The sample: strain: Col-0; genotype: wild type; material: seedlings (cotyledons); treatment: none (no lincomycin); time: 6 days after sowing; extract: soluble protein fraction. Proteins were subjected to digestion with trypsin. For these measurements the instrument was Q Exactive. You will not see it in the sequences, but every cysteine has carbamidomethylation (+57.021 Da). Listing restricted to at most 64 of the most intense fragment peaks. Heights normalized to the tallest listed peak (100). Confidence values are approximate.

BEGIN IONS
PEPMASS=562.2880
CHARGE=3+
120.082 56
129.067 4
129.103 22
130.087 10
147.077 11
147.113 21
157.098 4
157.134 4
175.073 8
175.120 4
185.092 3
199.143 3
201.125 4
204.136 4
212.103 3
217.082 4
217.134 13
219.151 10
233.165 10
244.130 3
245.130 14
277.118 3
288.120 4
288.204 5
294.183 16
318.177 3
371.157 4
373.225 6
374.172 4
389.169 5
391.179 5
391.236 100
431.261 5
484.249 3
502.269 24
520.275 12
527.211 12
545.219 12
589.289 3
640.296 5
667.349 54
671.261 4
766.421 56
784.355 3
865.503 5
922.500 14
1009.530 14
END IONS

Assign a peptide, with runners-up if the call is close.
1. SSTTDALSGVVFEPFK - 99%

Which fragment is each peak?
y(1) 147.11; y(2) 294.18; y(3) 391.24; y(4) 520.28; y(5) 667.35; y(6) 766.42; y(7) 865.50; y(8) 922.50; y(9) 1009.53; b(2) 175.07; y(1)-H2O 129.10; y(1)-NH3 130.09; y(3)-H2O 373.23; y(4)-H2O 502.27; b(6)-H2O 545.22; a(2) 147.08; int. GV 157.10; int. VV 199.14; int. LS 201.13; int. TD 217.08; int. PF-CO 217.13; int. SGV 244.13; int. PF 245.13; int. FE 277.12; int. TDA 288.12; int. FEP 374.17; int. TTDA 389.17; immonium F 120.08

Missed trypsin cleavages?
It has none.

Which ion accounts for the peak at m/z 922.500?
Peak m/z 922.500 -> y(8): the last 8 residues (GVVFEPFK), charge 1+.